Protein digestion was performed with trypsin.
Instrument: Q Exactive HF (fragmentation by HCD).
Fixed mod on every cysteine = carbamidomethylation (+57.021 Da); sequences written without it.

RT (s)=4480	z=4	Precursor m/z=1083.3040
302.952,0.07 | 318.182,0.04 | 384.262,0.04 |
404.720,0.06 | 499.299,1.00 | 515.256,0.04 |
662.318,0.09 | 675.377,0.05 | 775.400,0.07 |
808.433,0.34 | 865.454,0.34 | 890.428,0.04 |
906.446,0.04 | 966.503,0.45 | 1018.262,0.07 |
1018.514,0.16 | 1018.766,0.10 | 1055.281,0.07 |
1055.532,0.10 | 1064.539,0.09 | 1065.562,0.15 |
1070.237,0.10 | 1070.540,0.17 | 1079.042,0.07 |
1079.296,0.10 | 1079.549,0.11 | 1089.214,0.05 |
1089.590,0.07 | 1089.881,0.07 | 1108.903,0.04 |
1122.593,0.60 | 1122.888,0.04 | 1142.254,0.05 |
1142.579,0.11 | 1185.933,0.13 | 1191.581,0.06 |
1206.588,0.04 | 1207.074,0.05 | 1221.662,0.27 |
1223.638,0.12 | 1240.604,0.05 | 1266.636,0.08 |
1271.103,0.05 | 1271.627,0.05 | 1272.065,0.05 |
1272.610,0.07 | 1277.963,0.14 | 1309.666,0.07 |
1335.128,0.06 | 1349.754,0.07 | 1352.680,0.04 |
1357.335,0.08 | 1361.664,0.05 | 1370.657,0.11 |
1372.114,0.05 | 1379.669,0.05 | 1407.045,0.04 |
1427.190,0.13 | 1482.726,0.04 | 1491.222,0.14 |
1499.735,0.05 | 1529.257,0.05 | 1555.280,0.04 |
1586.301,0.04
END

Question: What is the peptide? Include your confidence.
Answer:
  LFGSQEIMTEKDMELFRDIQEQALQKVGVTGPPDPQVR (high)

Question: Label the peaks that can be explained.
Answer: 318.18 -> b3+ | 384.26 -> internal KVGV | 404.72 -> y7++ | 499.30 -> y4+ | 515.26 -> b5-H2O+ | 662.32 -> b6+ | 675.38 -> y13++ | 775.40 -> b7+ | 808.43 -> y7+ | 865.45 -> y8+ | 890.43 -> b22+++ | 906.45 -> b8+ | 966.50 -> y9+ | 1018.26 -> y36++++ | 1018.51 -> y36++++ isotope | 1018.77 -> y36++++ 2nd isotope | 1065.56 -> y10+ | 1079.04 -> p-NH3++++ | 1079.30 -> p-NH3++++ isotope | 1079.55 -> p-NH3++++ 2nd isotope | 1089.21 -> b28+++ | 1122.59 -> y11+ | 1142.25 -> y30+++ | 1142.58 -> y30+++ isotope | 1185.93 -> y31+++ | 1206.59 -> b20++ | 1221.66 -> y12+ | 1223.64 -> y32+++ | 1266.64 -> y33+++ | 1271.10 -> b21++ | 1277.96 -> b34+++ | 1335.13 -> b22++ | 1349.75 -> y13+ | 1357.34 -> y36+++ | 1361.66 -> b12-H2O+ | 1370.66 -> b23++ | 1379.67 -> b12+ | 1427.19 -> b24++ | 1482.73 -> b25-NH3++ | 1491.22 -> b25++ | 1555.28 -> b26++